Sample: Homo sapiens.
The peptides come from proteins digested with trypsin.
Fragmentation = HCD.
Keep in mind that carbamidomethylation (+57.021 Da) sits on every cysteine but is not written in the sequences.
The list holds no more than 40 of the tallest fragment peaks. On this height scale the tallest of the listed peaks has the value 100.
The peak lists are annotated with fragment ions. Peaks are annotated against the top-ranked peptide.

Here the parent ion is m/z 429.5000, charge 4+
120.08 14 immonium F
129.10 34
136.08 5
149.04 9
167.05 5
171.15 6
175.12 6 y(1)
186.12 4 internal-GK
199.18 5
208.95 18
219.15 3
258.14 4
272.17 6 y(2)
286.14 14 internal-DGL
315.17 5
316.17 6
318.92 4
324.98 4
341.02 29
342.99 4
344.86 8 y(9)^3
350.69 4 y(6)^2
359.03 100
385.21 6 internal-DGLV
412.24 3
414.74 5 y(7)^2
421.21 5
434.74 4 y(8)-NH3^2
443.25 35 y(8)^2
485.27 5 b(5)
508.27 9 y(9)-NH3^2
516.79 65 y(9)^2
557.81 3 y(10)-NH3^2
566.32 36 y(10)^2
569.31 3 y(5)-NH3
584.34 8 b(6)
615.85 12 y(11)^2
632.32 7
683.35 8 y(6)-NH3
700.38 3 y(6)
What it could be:
1. AKDGLVVFGKNSARPR [probable]
Modifications: none; Molecular formula: C75H127N25O21; Theoretical neutral mass: 1713.9638 Da; Precursor error: +4.1 ppm; Backbone bonds with an ion: 8 of 15; Protein: Secernin-1 (SCRN1, Q12765); Taxon: Homo sapiens; Neutral mass: 1713.971 Da; Residues whose order the peaks leave open: A1-L5, N11-R14